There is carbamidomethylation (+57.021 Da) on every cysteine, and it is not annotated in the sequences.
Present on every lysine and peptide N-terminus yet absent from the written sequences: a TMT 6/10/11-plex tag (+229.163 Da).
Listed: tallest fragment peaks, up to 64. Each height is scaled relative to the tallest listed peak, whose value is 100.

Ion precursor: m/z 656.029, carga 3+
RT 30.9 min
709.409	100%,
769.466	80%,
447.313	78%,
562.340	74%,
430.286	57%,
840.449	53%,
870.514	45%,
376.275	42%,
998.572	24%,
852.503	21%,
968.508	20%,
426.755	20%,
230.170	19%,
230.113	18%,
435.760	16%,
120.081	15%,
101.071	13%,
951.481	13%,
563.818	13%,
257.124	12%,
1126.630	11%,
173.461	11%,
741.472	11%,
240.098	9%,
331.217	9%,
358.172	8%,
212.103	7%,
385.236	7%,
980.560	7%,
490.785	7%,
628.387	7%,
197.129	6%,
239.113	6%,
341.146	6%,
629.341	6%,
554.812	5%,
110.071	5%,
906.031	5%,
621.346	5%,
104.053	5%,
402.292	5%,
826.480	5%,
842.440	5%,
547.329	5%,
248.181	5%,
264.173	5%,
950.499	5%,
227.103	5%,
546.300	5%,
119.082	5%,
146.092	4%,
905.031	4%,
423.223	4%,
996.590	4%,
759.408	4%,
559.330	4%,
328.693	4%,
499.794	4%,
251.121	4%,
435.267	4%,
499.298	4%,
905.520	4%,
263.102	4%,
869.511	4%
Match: TVPELTQQMFDAK
Match confidence: 99%
Modifications: only the fixed ones
Theoretical neutral mass: 1965.0647 Da
Intensity explained: 78%
Bond coverage: 10 of 12
Neutral mass: 1965.065 Da
Order not fixed by the main ion series: P3-L5
Annotation:
- 101.071: Q immonium
- 104.053: M immonium
- 120.081: F immonium
- 197.129: internal VP
- 212.103: internal TQ-H2O
- 227.103: internal PE
- 230.113: internal TQ
- 230.170: tag ion
- 257.124: internal QQ
- 263.102: internal FD
- 331.217: b1
- 358.172: internal TQQ
- 376.275: y1
- 402.292: a2
- 430.286: b2
- 447.313: y2
- 562.340: y3
- 709.409: y4
- 741.472: a5
- 769.466: b5
- 840.449: y5
- 852.503: b6-H2O
- 870.514: b6
- 950.499: y6-H2O
- 951.481: y6-NH3
- 968.508: y6
- 980.560: b7-H2O
- 998.572: b7
- 1126.630: b8

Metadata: Biological source: Homo sapiens. The sample: material: sperm from semen; clinical group: normal. The protease used was trypsin. Recorded with HCD fragmentation (instrument: Orbitrap Fusion).